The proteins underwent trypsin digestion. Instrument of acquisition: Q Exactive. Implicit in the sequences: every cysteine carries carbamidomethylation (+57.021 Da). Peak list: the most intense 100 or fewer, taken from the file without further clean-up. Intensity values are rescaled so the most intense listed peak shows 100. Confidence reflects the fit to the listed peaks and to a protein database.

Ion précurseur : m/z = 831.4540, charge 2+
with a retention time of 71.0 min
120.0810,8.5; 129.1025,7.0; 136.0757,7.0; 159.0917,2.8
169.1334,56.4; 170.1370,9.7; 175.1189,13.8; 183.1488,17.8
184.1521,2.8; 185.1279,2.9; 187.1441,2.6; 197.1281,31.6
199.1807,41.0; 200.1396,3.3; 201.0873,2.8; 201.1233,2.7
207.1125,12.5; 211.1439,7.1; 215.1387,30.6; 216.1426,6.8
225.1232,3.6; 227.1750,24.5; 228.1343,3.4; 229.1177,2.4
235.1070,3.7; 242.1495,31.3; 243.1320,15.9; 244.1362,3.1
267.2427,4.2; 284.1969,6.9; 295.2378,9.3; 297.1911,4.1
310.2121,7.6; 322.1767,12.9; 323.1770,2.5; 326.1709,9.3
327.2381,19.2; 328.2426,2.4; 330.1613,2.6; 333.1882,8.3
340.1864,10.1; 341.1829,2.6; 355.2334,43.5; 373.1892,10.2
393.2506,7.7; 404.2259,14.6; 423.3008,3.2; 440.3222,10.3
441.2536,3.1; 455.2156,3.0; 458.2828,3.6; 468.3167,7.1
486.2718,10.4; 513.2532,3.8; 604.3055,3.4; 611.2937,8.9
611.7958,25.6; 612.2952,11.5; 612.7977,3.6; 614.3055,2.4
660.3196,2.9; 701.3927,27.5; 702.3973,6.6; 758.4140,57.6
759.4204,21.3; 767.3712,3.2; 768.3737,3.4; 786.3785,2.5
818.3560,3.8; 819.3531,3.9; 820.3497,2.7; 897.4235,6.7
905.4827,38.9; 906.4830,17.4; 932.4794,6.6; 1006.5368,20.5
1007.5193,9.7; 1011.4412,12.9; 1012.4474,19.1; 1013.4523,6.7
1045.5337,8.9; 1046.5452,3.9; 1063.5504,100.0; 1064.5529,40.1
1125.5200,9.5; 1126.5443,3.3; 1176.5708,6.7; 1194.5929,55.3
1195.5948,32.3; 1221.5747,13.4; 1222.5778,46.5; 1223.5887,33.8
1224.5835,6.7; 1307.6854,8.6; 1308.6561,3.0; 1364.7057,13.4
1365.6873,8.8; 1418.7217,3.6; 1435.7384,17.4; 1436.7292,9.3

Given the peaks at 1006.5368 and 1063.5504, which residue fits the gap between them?
Taking the difference yields 57.0136, in agreement with glycine (G), residue mass 57.0215.

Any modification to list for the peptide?
The answer is no.

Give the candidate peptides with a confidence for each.
IIAGLMGTFGPSLAGTR (99%)

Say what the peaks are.
120.0810 (F immonium) | 175.1189 (y1) | 185.1279 (int(IA)) | 199.1807 (a2) | 201.1233 (int(SL)) | 227.1750 (b2) | 242.1495 (int(IAG)) | 327.2381 (a4) | 328.2426 (a4 13C) | 333.1882 (y3) | 355.2334 (b4) | 373.1892 (int(AGLM)) | 404.2259 (y4) | 440.3222 (a5) | 468.3167 (b5) | 701.3927 (y7) | 702.3973 (y7 13C) | 758.4140 (y8) | 759.4204 (y8 13C) | 905.4827 (y9) | 906.4830 (y9 13C) | 1006.5368 (y10) | 1045.5337 (y11-H2O) | 1046.5452 (y11-H2O 13C) | 1063.5504 (y11) | 1064.5529 (y11 13C) | 1176.5708 (y12-H2O) | 1194.5929 (y12) | 1195.5948 (y12 13C) | 1307.6854 (y13) | 1364.7057 (y14) | 1365.6873 (y14 13C) | 1418.7217 (y15-NH3) | 1435.7384 (y15) | 1436.7292 (y15 13C)
Likely co-fragmented peptide: ELPVPIDEYAEWAK/2 at m/z 830.42, with 243.1320 (b2) | 340.1864 (b3) | 604.3055 (y5) | 767.3712 (y6) | 1011.4412 (y8) | 1221.5747 (y10)